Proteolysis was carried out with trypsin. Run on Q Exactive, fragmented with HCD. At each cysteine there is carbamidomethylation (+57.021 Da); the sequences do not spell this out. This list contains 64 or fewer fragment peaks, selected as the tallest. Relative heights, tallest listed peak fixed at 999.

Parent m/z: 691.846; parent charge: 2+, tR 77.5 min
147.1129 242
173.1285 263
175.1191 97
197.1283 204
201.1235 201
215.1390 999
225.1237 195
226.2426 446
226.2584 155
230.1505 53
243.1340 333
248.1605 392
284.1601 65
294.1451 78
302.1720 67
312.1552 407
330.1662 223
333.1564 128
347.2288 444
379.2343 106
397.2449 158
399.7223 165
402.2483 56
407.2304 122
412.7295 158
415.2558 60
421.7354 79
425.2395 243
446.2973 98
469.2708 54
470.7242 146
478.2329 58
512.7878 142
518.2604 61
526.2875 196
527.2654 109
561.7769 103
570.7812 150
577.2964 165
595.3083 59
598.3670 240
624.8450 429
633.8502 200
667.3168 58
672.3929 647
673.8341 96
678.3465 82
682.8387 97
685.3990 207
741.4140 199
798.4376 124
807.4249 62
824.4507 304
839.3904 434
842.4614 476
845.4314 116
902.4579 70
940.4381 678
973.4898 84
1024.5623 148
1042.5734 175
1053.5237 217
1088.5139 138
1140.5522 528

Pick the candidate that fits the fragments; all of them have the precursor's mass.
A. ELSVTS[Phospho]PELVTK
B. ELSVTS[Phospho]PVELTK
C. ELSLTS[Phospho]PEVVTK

Select C (ELSLTS[Phospho]PEVVTK). The counts of b and y ions that match are 9 for A, 8 for B and 14 for C.

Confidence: almost certain
What each peak is: [(147.1129, "y1"), (248.1605, "y2"), (347.2288, "y3"), (446.2973, "y4"), (672.3929, "y6"), (839.3904, "y7"), (940.4381, "y8"), (470.7242, "y8²⁺"), (1053.5237, "y9"), (527.2654, "y9²⁺"), (1140.5522, "y10"), (570.7812, "y10²⁺"), (243.1340, "b2"), (330.1662, "b3"), (230.1505, "y2-H2O"), (741.4140, "y7-H3PO4"), (842.4614, "y8-H3PO4"), (421.7354, "y8-H3PO4²⁺"), (518.2604, "y9-H2O²⁺"), (1042.5734, "y10-H3PO4"), (561.7769, "y10-H2O²⁺"), (225.1237, "b2-H2O"), (312.1552, "b3-H2O"), (425.2395, "b4-H2O"), (526.2875, "b5-H2O"), (215.1390, "a2"), (302.1720, "a3"), (682.8387, "parent-H2O²⁺"), (173.1285, "internal LS-CO"), (201.1235, "internal LS"), (415.2558, "internal LSLT")]
Probably co-isolated: FGQVGVGNNLDQCSPVQVR/3 at m/z 692.01, with y1 175.1191, b3 333.1564, y3 402.2483, y5 598.3670, y6 685.3990, y7 845.4314, y8 973.4898, y9 1088.5139